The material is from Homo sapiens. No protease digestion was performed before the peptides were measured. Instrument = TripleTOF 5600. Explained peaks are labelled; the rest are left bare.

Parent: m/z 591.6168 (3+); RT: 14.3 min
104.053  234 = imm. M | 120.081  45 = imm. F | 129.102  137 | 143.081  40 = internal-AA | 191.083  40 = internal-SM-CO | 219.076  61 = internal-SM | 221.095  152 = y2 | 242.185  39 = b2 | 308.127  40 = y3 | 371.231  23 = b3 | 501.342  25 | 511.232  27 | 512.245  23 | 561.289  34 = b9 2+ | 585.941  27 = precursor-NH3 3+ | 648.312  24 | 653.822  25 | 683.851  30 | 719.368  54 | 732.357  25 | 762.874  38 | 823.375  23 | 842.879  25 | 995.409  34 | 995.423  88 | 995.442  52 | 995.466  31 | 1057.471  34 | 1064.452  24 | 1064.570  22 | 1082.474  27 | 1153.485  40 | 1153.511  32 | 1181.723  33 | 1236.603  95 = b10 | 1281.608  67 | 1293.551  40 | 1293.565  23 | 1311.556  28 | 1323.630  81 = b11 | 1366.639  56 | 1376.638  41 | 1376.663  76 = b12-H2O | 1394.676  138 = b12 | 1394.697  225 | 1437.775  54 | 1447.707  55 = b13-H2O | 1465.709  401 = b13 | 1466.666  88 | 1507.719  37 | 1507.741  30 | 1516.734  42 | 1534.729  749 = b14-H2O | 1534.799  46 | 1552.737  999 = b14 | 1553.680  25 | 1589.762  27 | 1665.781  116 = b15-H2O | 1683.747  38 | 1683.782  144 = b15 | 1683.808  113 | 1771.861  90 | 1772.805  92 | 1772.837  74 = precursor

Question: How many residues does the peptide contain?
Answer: 16 residues in total.

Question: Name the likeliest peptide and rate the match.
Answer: {"LKENERFFGDSAASMA": "firm"}

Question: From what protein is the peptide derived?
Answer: Hypoxia up-regulated protein 1 (HYOU1, Q9Y4L1), residues 74 to 89.